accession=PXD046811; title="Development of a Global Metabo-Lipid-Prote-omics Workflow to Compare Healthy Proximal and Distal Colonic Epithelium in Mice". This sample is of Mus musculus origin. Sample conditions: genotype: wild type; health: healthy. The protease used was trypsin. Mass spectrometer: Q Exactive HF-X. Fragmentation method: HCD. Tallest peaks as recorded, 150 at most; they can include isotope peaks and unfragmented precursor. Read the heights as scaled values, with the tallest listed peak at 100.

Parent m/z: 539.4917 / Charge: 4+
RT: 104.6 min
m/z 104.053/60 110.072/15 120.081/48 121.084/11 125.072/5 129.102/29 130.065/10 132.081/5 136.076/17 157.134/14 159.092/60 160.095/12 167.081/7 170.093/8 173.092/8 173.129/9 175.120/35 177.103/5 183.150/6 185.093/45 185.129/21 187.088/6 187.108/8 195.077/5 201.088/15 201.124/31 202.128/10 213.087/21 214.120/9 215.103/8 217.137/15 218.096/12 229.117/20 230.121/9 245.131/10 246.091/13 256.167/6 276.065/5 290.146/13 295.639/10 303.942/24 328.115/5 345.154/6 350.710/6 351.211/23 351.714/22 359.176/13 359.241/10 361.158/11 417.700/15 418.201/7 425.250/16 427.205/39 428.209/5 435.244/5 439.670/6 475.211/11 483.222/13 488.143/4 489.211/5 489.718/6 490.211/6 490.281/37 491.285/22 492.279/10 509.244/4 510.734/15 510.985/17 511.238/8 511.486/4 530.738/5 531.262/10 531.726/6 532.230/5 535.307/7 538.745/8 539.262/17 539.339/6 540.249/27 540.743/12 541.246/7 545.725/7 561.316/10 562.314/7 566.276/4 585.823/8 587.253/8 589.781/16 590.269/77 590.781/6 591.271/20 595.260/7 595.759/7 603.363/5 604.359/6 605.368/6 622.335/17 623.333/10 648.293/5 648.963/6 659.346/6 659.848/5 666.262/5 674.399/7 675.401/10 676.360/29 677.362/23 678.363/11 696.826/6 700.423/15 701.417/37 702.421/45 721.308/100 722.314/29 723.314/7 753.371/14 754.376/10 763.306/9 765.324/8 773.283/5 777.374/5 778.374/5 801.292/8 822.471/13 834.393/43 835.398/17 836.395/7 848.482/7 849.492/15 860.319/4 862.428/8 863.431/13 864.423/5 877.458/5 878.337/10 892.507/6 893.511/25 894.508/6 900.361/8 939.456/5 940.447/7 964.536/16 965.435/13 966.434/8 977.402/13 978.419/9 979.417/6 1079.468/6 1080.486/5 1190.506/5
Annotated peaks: 104.053 M immonium, 110.072 H immonium, 120.081 F immonium, 121.084 F immonium isotope, 136.076 Y immonium, 175.120 y1, 185.093 a2, 187.108 internal DV-CO, 195.077 b2-H2O, 213.087 b2, 214.120 internal VN, 215.103 internal DV, 217.137 internal ML-CO, 218.096 internal NM-CO, 245.131 internal ML, 246.091 internal NM, 276.065 internal DC(+57.02), 290.146 y2, 295.639 y4++, 328.115 b3, 359.176 internal NML, 361.158 y5++, 417.700 y6++, 418.201 y6++ isotope, 427.205 y3, 428.209 y3 isotope, 439.670 b7++, 483.222 y7++, 488.143 b4, 489.211 b8++, 510.734 y16++++, 510.985 y16++++ isotope, 511.238 y16++++ 2nd isotope, 511.486 y16++++ 3rd isotope, 531.726 y8-NH3++, 532.230 y8-NH3++ isotope, 587.253 b10-NH3++, 589.781 y9++, 590.269 y4, 591.271 y4 isotope, 648.293 y15+++, 696.826 y11++, 721.308 y5, 722.314 y5 isotope, 723.314 y5 2nd isotope, 763.306 b6, 834.393 y6, 835.398 y6 isotope, 836.395 y6 2nd isotope, 860.319 b7-H2O, 878.337 b7, 965.435 y7, 966.434 y7 isotope, 977.402 b8, 1079.468 y8, 1190.506 b10
Rank 1: DPDC(+57.02)FKDVVNMLMYHDR (prob. 99%)
Modifications: carbamidomethylation on C4
Calculated mass: 2153.9333 Da
Matched intensity: 46%
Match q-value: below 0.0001
Protein match: Glycogen phosphorylase, brain form (Pygb, Q8CI94)
Protein positions: 755-771
Protein's organism: Mus musculus